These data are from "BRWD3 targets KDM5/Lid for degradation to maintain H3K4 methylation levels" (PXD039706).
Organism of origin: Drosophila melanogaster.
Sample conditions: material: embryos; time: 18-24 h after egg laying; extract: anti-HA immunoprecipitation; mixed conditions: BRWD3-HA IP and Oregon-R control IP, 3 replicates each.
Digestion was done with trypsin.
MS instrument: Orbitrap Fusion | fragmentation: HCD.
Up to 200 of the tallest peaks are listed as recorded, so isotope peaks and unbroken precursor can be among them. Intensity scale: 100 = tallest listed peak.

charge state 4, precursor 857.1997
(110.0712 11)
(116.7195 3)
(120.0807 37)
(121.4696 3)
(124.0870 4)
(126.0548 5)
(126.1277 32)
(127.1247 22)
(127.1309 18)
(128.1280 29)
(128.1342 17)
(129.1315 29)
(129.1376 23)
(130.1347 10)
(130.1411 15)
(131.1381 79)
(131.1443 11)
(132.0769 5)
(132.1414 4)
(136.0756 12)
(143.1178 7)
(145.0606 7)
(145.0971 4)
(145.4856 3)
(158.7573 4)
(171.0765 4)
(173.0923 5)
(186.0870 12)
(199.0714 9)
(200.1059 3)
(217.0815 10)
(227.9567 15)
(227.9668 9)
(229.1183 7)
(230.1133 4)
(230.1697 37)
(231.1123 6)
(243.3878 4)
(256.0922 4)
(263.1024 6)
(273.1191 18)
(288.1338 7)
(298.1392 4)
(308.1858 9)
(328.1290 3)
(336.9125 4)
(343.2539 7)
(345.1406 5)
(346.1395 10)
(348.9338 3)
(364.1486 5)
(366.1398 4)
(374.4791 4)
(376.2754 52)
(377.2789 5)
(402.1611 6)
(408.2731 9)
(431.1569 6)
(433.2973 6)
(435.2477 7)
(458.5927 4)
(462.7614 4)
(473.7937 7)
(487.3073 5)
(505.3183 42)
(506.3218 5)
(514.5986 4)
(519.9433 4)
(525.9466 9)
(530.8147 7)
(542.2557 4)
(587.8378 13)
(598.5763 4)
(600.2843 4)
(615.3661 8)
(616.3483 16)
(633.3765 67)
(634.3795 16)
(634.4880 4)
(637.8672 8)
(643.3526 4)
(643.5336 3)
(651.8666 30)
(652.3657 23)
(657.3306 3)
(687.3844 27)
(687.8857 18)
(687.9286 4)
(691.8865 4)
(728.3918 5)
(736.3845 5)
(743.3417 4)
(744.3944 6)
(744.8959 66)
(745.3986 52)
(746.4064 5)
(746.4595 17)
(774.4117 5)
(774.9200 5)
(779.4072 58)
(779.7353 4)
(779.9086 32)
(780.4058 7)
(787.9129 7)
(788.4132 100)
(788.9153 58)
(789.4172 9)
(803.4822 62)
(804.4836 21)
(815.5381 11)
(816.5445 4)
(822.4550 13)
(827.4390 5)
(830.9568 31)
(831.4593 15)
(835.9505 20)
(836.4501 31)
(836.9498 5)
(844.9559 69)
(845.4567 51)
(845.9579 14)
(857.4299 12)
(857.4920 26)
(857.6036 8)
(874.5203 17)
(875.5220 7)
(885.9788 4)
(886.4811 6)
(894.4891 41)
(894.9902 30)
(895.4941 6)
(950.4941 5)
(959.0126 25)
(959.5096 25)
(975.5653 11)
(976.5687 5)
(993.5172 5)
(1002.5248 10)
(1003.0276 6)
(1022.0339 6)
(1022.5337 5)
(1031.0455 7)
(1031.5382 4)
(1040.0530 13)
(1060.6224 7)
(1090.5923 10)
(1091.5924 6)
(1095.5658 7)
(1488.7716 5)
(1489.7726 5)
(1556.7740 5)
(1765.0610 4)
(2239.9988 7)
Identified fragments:
ion	m/z
y1	376.2754
y2	505.3183
y3	633.3765
y4	746.4595
y5	803.4822
y6	874.5203
y7	975.5653
y8	1090.5923
b1	343.2539
b3	815.5381
b3++	408.2731
b4++	473.7937
b5	1060.6224
b5++	530.8147
b6++	587.8378
b7++	651.8666
b8++	687.3844
b9++	744.8959
b10++	788.4132
b11++	844.9559
b12++	894.4891
b13++	959.0126
b14++	1002.5248
b15++	1031.0455
y2-H2O	487.3073
y3-H2O	615.3661
y3-NH3	616.3483
y3-H2O++	308.1858
b7-NH3++	643.3526
b9-NH3++	736.3845
b10-H2O++	779.4072
b11-H2O++	835.9505
b11-NH3++	836.4501
b12-NH3++	885.9788
b13-NH3++	950.4941
b14-H2O++	993.5172
b15-H2O++	1022.0339
int. SG	145.0606
int. TA-CO	145.0971
int. TA	173.0923
int. GQ	186.0870
int. ES-H2O	199.0714
int. ES	217.0815
int. VE	229.1183
int. TAG	230.1133
int. FD	263.1024
int. SGQ	273.1191
int. DTAG	345.1406
int. FDT-H2O	346.1395
int. FDT	364.1486
int. QADS	402.1611
immonium F	120.0807
tag ion	230.1697
reporter	126.1277
reporter	127.1247
reporter	127.1309
reporter	128.1280
reporter	128.1342
reporter	129.1315
reporter	129.1376
reporter	130.1347
reporter	130.1411
reporter	131.1381
reporter	131.1443
reporter M+1	132.1414
y1 M+1	377.2789
y2 M+1	506.3218
y3 M+1	634.3795
b7++ M+1	652.3657
b8++ M+1	687.8857
b9++ M+1	745.3986
b10-H2O++ M+1	779.9086
b10-H2O++ M+2	780.4058
b10++ M+1	788.9153
b10++ M+2	789.4172
y5 M+1	804.4836
b3 M+1	816.5445
b11-NH3++ M+1	836.9498
b11++ M+1	845.4567
b11++ M+2	845.9579
y6 M+1	875.5220
b12-NH3++ M+1	886.4811
b12++ M+1	894.9902
b12++ M+2	895.4941
b13++ M+1	959.5096
y7 M+1	976.5687
b14++ M+1	1003.0276
b15-H2O++ M+1	1022.5337
b15++ M+1	1031.5382
y8 M+1	1091.5924
Peptide: [+229.1629]-IK[+229.1629]DMNNQADSLVESGQFDTAGIQEK[+229.1629], probability 99%
Modified residues: a TMT 6/10/11-plex tag on the N-terminus, a TMT 6/10/11-plex tag on K2 and a TMT 6/10/11-plex tag on K25; Molecular formula: C138[13C]12H244N35[15N]3O50S; Calculated monoisotopic mass: 3424.7753 Da; Neutral mass: 3424.770 Da; Stretches of unproven order: K2-D3, Q16-F17